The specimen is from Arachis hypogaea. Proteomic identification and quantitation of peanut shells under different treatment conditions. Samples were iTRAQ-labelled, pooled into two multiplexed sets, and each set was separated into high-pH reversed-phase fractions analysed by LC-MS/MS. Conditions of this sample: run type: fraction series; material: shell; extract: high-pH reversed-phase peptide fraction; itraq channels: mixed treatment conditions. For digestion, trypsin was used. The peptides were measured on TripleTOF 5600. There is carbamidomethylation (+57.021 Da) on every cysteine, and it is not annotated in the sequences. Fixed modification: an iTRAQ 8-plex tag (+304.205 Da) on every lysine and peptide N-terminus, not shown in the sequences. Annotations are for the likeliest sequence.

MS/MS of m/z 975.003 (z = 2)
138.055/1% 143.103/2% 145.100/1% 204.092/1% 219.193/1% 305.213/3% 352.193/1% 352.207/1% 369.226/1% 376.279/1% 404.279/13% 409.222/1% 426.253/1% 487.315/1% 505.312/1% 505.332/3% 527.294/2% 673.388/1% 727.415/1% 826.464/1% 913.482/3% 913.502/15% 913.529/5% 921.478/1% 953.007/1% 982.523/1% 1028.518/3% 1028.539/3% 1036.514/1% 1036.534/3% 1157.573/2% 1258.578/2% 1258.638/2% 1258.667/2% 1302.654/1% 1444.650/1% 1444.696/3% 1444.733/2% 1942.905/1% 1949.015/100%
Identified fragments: 369.226 [y3 +PPR] | 426.253 [y4 +G] | 527.294 [y5 +T] | 727.415 [y7 +TV] | 826.464 [y8 +V] | 913.502 [y9 +S] | 1028.539 [y10 +N[+0.9840]] | 1157.573 [y11 +E] | 1258.638 [y12 +T] | 1444.696 [y13 +W] | 404.279 [b1 +V] | 505.332 [b2 +T] | 921.478 [b5 +WTE] | 1036.534 [b6 +N[+0.9840]] | 352.193 [y3-NH3] | 409.222 [y4-NH3] | 487.315 [b2-H2O] | 673.388 [b3-H2O] | 376.279 [a1] | 1949.015 [precursor] | 305.213 [tag ion]
Proposed peptide: VTWTEN[+0.9840]SVTVTGPPR (0.99)
Modifications: deamidation on N6
Formula: C79[13C]7H137N22[15N]O28
Theoretical neutral mass: 1948.0209 Da
Share of listed intensity explained: 83%
Bond coverage: 11 of 14
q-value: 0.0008